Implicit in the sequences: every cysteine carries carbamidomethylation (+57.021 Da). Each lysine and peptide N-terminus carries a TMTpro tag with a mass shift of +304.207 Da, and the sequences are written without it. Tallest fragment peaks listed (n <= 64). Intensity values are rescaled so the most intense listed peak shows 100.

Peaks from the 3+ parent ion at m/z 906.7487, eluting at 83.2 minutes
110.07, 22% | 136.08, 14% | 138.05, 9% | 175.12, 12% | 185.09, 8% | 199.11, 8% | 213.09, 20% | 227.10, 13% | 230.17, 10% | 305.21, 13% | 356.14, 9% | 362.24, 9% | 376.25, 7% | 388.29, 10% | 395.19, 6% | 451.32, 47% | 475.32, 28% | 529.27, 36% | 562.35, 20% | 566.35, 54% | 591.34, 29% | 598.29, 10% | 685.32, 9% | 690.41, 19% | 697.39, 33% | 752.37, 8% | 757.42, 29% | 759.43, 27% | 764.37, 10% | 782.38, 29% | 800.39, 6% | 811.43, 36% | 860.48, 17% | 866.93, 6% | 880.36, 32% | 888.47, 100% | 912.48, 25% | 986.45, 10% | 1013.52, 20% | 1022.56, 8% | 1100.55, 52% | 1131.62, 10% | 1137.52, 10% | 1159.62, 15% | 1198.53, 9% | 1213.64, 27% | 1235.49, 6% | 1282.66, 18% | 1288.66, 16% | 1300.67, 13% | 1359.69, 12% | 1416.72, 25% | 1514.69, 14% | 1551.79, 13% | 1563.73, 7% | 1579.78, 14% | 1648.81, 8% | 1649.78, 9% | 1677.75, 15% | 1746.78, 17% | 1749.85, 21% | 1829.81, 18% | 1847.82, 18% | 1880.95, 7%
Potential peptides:
1. GISQS(+79.97)EPDLSCM(+15.99)TTNMDK: 99%
Formula: C95[13C]14H183N24[15N]4O43PS3
Calculated monoisotopic mass: 2717.2245 Da
Bond coverage: 12 of 17
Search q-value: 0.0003
Source protein: Voltage-dependent R-type calcium channel subunit alpha-1E (Cacna1e, Q07652)
Residues: 997-1014
Species: Rattus norvegicus
Stretches of unproven order: S5-E6, P7-D8, L9-M12
Matched peaks: 451.32 y1 +K, 566.35 y2 +D, 697.39 y3 +M, 811.43 y4 +N, 912.48 y5 +T, 1013.52 y6 +T, 362.24 b1 +G, 475.32 b2 +I, 562.35 b3 +S, 690.41 b4 +Q, 986.45 b6 +S(+79.97)E, 1198.53 b8 +PD, 759.43 b5-98, 888.47 b6-98, 1100.55 b8-98, 1213.64 b9-98, 1300.67 b10-98, 185.09 internal PD-28, 199.11 internal EP-28, 213.09 internal PD, 227.10 internal EP, 305.21 cleaved tag

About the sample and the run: The biological material was derived from Rattus norvegicus. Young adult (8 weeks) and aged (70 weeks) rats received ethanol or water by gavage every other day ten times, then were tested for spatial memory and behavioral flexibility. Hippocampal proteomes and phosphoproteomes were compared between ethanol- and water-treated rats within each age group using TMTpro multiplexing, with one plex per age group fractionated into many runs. The sample: material: hippocampus; time: aged (70 weeks old at start); extract: phosphopeptide enrichment; tmt mix: ethanol gavage and water gavage rats; fraction: 5. Proteolysis was carried out with trypsin. Tandem mass spectra were obtained on Q Exactive HF.